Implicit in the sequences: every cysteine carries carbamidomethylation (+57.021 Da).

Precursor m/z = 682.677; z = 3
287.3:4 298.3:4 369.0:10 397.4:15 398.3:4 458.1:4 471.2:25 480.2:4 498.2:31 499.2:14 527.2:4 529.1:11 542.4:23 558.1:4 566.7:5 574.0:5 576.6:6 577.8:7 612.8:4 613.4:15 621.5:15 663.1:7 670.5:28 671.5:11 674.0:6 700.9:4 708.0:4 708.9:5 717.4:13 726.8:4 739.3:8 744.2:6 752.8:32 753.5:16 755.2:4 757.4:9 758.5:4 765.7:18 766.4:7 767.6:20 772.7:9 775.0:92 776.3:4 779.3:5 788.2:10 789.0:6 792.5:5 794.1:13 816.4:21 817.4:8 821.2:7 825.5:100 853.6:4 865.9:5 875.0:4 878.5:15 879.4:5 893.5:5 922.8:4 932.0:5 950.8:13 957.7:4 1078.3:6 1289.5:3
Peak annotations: 471.2 y5, 542.4 y6 +A, 613.4 y7 +A, 670.5 y8 +G, 757.4 y9 +S, 527.2 y11^2 +S[Phospho]E, 577.8 y12^2 +T, 775.0 y16^2, 825.5 y17^2 +T, 875.0 y18^2 +V, 298.3 b3 +ALL, 397.4 b4 +V, 498.2 b5 +T, 1289.5 b12, 752.8 b15^2 +SGA, 950.8 b20^2, 529.1 y12-H3PO4^2, 776.3 y17-H3PO4^2, 816.4 y17-H2O^2, 717.4 b14^2 or y15-H2O^2, 788.2 b17-H3PO4^2 or b16^2, 398.3 b4 13C, 671.5 y8 13C, 758.5 y9 13C
Matches:
- ALLVTPPEATS[Phospho]ESGAAPAGVK (prob. 75%)
- ALLVTPPEAT[Phospho]SESGAAPAGVK (prob. 25%)
The fragments leave the site open.

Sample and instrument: Experimental condition: organism: Chlamydomonas reinhardtii; material: cells; genotype: wild type; medium: photoautotrophic, nitrogen-deficient, air with 5% CO2. Enzymatic digestion was performed using trypsin. Acquisition instrument: LTQ Orbitrap. MS2 resolution: low (0.5 m/z tolerance).